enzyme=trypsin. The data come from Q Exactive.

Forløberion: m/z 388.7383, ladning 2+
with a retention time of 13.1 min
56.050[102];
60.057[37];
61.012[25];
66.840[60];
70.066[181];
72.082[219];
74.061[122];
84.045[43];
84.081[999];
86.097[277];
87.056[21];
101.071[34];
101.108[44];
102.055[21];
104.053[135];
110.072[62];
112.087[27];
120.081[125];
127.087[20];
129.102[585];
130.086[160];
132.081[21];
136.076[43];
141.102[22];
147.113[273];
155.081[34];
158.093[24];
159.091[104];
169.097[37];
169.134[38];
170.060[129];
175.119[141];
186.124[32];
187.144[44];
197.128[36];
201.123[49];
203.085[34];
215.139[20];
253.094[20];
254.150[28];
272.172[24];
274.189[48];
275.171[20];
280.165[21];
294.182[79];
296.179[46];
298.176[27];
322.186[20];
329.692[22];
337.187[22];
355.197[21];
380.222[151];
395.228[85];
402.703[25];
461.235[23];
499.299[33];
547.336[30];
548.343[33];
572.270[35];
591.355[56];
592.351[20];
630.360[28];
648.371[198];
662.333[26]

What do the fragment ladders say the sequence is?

The precursor has m/z 388.7383 and charge 2+, which gives a neutral mass of 775.462 Da.

The y-ion series, read from the C-terminus, with a start of 19.018 (water plus a proton):
y1 147.113: +128.095 = K
y2 294.182: +147.069 = F
y3 395.228: +101.046 = T
y5 591.355: +196.127 = a gap consistent with P + V
y6 648.371: +57.016 = G
MH+ - last y ion: 128.10 = K

b series from the N-terminal end, starting value H+ (1.007):
b2 186.124: +185.117 = a gap consistent with G + K
b 630.360: +444.236 = a gap that this step does not resolve
From the end of the b ladder to the whole peptide (MH+, less water): 128.10 = K

Reading, N- to C-terminus: KG[196.127]TFK (unresolved stretches are given as masses).

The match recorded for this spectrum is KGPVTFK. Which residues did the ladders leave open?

Gap 196.127 -> PV (196.121)
Calculated mass 775.459 Da; observed 775.462 Da.

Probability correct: 99%
Peak annotations:
- imm. P, 70.066
- imm. V, 72.082
- imm. T, 74.061
- imm. K-NH3, 84.081
- a1, 101.108
- imm. F, 120.081
- y1-H2O, 129.102
- y1-NH3, 130.086
- y1, 147.113
- b2-NH3, 169.097
- b2, 186.124
- int GPV, 254.150
- int PVT-H2O, 280.165
- y2, 294.182
- y5^2, 296.179
- int PVT, 298.176
- int GPVT, 355.197
- precursor-NH3^2, 380.222
- y3, 395.228
- y5, 591.355
- b6, 630.360
- y6, 648.371